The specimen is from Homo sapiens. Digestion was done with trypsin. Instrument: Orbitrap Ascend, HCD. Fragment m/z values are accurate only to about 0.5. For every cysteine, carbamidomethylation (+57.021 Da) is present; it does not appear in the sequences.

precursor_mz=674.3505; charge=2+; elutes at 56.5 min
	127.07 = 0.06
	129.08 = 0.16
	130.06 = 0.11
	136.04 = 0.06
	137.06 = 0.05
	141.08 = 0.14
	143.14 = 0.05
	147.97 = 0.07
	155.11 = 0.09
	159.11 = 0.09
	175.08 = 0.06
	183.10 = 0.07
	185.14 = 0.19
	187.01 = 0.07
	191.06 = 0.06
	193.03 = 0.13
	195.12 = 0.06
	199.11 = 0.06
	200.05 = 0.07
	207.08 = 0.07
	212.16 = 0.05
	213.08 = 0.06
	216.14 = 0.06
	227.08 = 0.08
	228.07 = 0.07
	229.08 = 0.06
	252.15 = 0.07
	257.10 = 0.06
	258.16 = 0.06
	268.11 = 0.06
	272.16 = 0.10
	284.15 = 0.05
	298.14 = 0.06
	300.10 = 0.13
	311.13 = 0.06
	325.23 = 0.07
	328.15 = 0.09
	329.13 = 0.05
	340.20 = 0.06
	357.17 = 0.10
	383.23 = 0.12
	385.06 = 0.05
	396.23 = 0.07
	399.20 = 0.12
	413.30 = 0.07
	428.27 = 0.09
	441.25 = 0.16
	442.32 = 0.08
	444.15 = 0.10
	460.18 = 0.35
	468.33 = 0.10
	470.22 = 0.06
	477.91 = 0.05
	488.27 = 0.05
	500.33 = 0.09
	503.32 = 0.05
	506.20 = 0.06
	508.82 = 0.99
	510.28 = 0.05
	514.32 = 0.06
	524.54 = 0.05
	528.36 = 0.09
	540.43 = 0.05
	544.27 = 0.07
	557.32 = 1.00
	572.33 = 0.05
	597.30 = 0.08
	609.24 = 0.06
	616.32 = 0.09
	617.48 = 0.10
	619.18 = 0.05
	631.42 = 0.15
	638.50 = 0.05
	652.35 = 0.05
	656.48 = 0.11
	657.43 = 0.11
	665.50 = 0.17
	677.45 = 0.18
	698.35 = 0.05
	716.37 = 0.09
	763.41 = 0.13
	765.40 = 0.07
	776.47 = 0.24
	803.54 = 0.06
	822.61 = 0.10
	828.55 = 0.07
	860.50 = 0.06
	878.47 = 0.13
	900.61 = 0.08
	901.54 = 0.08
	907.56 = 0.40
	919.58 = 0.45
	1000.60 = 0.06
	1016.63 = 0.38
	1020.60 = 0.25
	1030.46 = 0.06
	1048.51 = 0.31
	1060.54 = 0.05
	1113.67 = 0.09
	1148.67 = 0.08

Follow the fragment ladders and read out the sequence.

Converting the precursor at m/z 674.3505 (2+) to neutral mass gives 1346.686 Da.

y series, reading in from the C-terminus, initial value water plus a proton (19.018):
y(n) 185.14: +166.12 = a gap (residues unknown)
y(n) 399.20: +214.06 = a gap consistent with D + V, or L/I + T
y(n) 514.32: +115.12 = D
y(n) 677.45: +163.13 = Y
y(n) 776.47: +99.02 = V
y(n) 907.56: +131.09 = M
y(n) 1020.60: +113.04 = L/I
y(n) 1148.67: +128.07 = a gap consistent with K/Q, or A + G
Going from the last y ion to the whole peptide (MH+): 199.02 = a gap consistent with A + K/Q

b-ion series, N-terminus onward, starting at 1.007 (a proton):
b(n) 129.08: +128.07 = a gap consistent with K/Q, or A + G
b(n) 200.05: +70.97 = A
b(n) 257.10: +57.05 = G
b(n) 328.15: +71.05 = A
b(n) 441.25: +113.10 = L/I
b(n) 572.33: +131.08 = M

Result: (128.07 Da)AGALMVYD(214.06 Da)(166.12 Da), incomplete where a mass is shown. L = Leu or Ile.

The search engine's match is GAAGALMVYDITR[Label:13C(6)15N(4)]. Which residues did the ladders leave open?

128.07 = GA (calculated 128.059)
214.06 = IT (calculated 214.132)
166.12 = R[Label:13C(6)15N(4)] (calculated 166.109)
Peptide mass: 1346.689 Da (calculated).

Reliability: near certain, 99%
Labelled peaks:
m/z 907.56: y7
m/z 1020.60: y8
m/z 776.47: y6
m/z 185.14: y1
m/z 677.45: y5
m/z 665.50: p-H2O 2+
m/z 441.25: b6
m/z 129.08: b2
m/z 300.10: a5
m/z 399.20: y3
m/z 328.15: b5
m/z 1148.67: y10
m/z 413.30: a6
m/z 200.05: b3
m/z 257.10: b4
m/z 268.11: y2-H2O
m/z 136.04: imm Y
m/z 514.32: y4
m/z 572.33: b7